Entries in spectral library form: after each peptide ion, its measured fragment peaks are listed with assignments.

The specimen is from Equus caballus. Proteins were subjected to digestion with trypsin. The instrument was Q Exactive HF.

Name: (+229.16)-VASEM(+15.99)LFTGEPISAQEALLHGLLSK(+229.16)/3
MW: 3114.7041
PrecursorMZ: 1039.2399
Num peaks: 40
110.07 39 imm H
120.08 22 imm F
183.15 19 PI-CO internal
195.09 11 HG internal
211.14 11 PI internal
230.17 56 tag ion
258.11 9 QE internal
280.17 12 PIS-H2O internal
298.18 12 PIS internal
301.24 14 a(1)
329.15 12 AQE internal
329.24 19 b(1)
351.20 11
376.28 29 y(1)
400.28 13 b(2)
442.28 28 y(6)++
463.31 43 y(2)
473.33 9
497.27 11 PISAQ internal
576.39 34 y(3)
616.35 21 b(4)
689.48 19 y(4)
699.39 12 b(5)-CH4SO
746.50 100 y(5)
763.39 18 b(5)
812.47 18 b(6)-CH4SO
876.47 22 b(6)
883.56 68 y(6)
904.04 11
959.54 16 y(16)-NH3++
996.64 28 y(7)
1003.45 13
1023.54 19 b(7)
1060.59 10 b(8)-CH4SO
1109.72 10 y(8)
1124.59 12 b(8)
1180.76 9 y(9)
1246.65 35 b(10)-CH4SO
1310.65 40 b(10)
1468.86 12
ID confidence: secure, 99%